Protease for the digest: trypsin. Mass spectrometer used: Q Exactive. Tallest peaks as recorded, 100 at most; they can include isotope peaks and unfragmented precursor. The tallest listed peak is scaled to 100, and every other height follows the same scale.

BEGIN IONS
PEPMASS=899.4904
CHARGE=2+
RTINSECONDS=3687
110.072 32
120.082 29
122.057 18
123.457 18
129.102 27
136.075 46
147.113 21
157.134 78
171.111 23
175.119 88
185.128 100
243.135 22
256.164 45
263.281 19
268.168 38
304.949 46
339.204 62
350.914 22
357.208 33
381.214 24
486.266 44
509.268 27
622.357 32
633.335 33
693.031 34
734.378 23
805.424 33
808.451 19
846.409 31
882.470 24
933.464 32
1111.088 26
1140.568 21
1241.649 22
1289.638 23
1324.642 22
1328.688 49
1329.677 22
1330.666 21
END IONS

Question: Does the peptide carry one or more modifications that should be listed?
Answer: No reportable modification.

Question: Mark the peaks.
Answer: 147.113 = y1 | 381.214 = y3 | 509.268 = y4 | 622.357 = y5 | 1241.649 = y11 | 1328.688 = y12 | 185.128 = b2 | 256.164 = b3 | 357.208 = b4 | 129.102 = y1-H2O | 339.204 = b4-H2O | 157.134 = a2 | 136.075 = immonium Y

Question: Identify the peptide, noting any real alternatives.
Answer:
  AIATLSTGYLNALQYAK | firm, 99%